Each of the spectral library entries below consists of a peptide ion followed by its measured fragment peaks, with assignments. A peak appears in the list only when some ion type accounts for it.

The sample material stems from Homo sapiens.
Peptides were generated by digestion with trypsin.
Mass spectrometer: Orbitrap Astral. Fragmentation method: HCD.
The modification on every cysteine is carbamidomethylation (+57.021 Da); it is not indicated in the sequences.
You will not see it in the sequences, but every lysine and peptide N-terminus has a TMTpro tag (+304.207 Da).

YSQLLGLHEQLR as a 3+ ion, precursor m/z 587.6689
110.071,51 [immonium H]
136.075,12 [immonium Y]
175.119,15 [y1]
288.203,11 [y2]
305.212,15 [whole tag]
341.683,28 [y5++]
416.263,11 [y3]
468.276,42 [b1]
508.252,12 [internal-LHEQ]
537.296,11 [b2-H2O]
545.301,41 [y4]
555.310,35 [b2]
655.372,10 [a3]
665.334,7 [y5-NH3]
682.362,57 [y5]
683.364,100 [b3]
768.460,8 [a4]
796.451,30 [b4]
852.467,60 [y7]
965.552,36 [y8]
1078.627,9 [y9]
Estimated probability: 99%

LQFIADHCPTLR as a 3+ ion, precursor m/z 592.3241
110.071,76 [immonium H]
120.081,76 [immonium F]
175.119,26 [y1]
225.097,9 [internal-DH-CO]
253.092,9 [internal-DH]
298.098,8 [internal-HC]
305.215,12 [whole tag]
390.301,9 [a1]
392.200,10 [y6++]
413.123,10 [internal-DHC]
418.297,47 [b1]
468.293,7 [y4-H2O]
469.274,8 [y4-NH3]
486.303,55 [y4]
546.356,100 [b2]
645.337,8 [b8++]
646.331,54 [y5]
665.429,24 [a3]
693.426,70 [b3]
783.389,59 [y6]
789.480,9 [b4-NH3]
898.421,17 [y7]
969.455,47 [y8]
992.576,26 [b6]
1082.541,7 [y9]
1229.611,17 [y10]
Estimated probability: 99%

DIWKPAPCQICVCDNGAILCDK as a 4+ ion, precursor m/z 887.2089
260.105,12 [internal-CV]
305.213,12 [whole tag]
363.691,26 [y3++]
386.150,15 [internal-PCQ]
420.231,30 [y4++]
447.129,19 [internal-CDNG]
451.319,66 [y1]
566.346,57 [y2]
576.354,100 [b4++]
660.398,82 [b6++]
667.325,12 [internal-PAPCQI]
726.375,78 [y3]
788.946,13 [b8++]
822.435,17 [y4-NH3]
839.459,80 [y4]
852.972,32 [b9++]
909.516,28 [b10++]
934.528,13 [y5-H2O]
952.548,28 [y5]
989.534,26 [b11++]
1039.060,14 [b12++]
1151.706,21 [b4]
1319.788,15 [b6]
Estimated probability: 99%

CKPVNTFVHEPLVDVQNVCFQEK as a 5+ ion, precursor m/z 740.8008
110.071,12 [immonium H]
120.080,37 [immonium F]
211.145,5 [internal-PL]
215.102,7 [internal-VD]
243.108,7 [internal-QN]
276.134,8 [internal-FQ]
280.110,15 [internal-CF-CO]
305.212,5 [whole tag]
308.106,6 [internal-CF]
425.238,12 [internal-PLVD]
449.275,12 [b2++]
451.320,45 [y1]
547.338,7 [b4++]
562.349,7 [y2-H2O]
564.655,12 [b9+++]
580.362,40 [y2]
607.670,51 [b10+++]
640.021,14 [b11+++]
654.886,8 [b6++]
677.718,31 [b12+++]
691.397,11 [y3-NH3]
708.421,23 [y3]
710.737,14 [b13+++]
728.419,18 [b7++]
749.081,100 [b14+++]
777.951,28 [b8++]
782.102,14 [b15+++]
824.787,11 [b16+++]
846.479,13 [b9++]
855.488,16 [y4]
862.803,12 [b17+++]
911.003,30 [b10++]
1015.516,16 [y5]
1123.118,8 [b14++]
Estimated probability: 99%

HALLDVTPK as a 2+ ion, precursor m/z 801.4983
305.214,37 [whole tag]
414.277,37 [a1]
427.753,15 [b5++]
442.274,70 [b1]
495.297,14 [b2-H2O]
513.308,54 [b2]
548.372,100 [y2]
626.394,47 [b3]
649.417,35 [y3]
854.508,49 [b5]
953.574,38 [b6]
1036.617,12 [b7-H2O]
1054.635,25 [b7]
1089.683,9 [y7]
Estimated probability: 99%

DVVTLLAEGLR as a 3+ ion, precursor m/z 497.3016
157.133,6 [internal-LA-CO]
158.092,17 [y1-NH3]
175.119,27 [y1]
185.128,6 [internal-LA]
258.109,5 [internal-AEG]
271.175,6 [y2-NH3]
328.198,9 [y3-NH3]
345.224,32 [y3]
371.193,8 [internal-LAEG]
420.241,59 [b1]
474.266,32 [y4]
491.314,19 [a2]
519.310,80 [b2]
545.302,100 [y5]
618.380,41 [b3]
658.386,72 [y6]
701.413,56 [b4-H2O]
719.427,42 [b4]
771.469,15 [y7]
814.502,10 [b5-H2O]
832.508,14 [b5]
872.519,24 [y8]
Estimated probability: 99%